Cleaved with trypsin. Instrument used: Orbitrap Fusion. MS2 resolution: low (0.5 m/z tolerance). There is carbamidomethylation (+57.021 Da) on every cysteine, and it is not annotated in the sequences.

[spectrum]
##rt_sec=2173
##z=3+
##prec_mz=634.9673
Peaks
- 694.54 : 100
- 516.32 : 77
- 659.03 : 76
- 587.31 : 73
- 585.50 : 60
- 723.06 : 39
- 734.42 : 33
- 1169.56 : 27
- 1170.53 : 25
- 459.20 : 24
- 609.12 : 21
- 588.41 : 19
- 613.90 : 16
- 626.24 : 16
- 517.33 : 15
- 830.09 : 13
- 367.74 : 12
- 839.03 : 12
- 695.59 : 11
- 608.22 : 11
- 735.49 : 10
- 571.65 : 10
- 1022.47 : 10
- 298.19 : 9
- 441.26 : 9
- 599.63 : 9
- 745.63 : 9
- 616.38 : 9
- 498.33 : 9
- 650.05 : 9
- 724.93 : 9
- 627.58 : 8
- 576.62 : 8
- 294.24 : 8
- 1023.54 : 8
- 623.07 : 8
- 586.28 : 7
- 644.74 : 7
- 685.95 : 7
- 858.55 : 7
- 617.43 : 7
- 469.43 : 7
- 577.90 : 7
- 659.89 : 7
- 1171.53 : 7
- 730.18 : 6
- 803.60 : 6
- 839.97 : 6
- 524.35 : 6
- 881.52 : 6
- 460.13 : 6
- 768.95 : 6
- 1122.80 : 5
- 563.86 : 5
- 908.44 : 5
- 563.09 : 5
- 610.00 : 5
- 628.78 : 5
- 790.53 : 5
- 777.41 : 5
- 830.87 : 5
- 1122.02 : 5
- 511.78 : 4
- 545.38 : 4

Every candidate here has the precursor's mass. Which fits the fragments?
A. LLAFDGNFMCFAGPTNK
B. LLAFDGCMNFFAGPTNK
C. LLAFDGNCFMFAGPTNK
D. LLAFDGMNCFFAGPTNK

B. Tally of matched b and y ions: 13 for A, 19 for B, 13 for C and 16 for D.

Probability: 99%
Explained peaks: 294.24: y6^2 | 298.19: b3 | 367.74: y7^2 | 441.26: y8^2 or y4-18 | 459.20: y4 | 460.13: y4 13C | 498.33: y9^2 or y5-18 | 511.78: b9^2 | 516.32: y5 | 517.33: y5 13C | 563.86: y10^2 | 585.50: b10^2 | 587.31: y6 | 588.41: y6 13C | 650.05: b11-18^2 | 659.03: b11^2 | 694.54: b12^2 | 723.06: b13^2 | 734.42: y7 | 735.49: y7 13C | 777.41: b7 | 803.60: y14^2 | 830.09: y15-18^2 | 839.03: y15^2 | 881.52: y8 | 908.44: b8 | 1022.47: b9 | 1023.54: b9 13C | 1169.56: b10 | 1170.53: b10 13C